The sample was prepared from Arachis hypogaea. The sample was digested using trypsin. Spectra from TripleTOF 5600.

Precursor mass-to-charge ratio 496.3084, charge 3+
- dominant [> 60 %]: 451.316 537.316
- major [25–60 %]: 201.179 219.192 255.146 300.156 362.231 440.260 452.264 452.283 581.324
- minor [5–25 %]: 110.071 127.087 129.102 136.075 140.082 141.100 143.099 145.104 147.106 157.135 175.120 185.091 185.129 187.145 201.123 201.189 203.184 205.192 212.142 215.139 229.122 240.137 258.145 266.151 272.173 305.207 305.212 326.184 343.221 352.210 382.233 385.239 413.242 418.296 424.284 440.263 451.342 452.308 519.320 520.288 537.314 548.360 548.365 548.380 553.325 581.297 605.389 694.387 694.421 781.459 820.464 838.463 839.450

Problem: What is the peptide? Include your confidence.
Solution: LADLVGVTLGPK[+304.2054] - 99%

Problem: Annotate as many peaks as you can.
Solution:
  451.316 y1
  300.156 b3
  305.212 whole tag
  605.389 y3
  548.365 y2
  185.129 b2
  157.135 a2
  413.242 b4

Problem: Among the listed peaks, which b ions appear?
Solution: b2, b3 and b4.

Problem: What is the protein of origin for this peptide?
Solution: RuBisCO large subunit-binding protein subunit beta (Ahy_A07g036958, A0A445CHG7), residues 80 to 91; the same sequence is also encoded elsewhere (other genes: 3).

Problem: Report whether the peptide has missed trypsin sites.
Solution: None present.

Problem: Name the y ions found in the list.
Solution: y1, y2 and y3.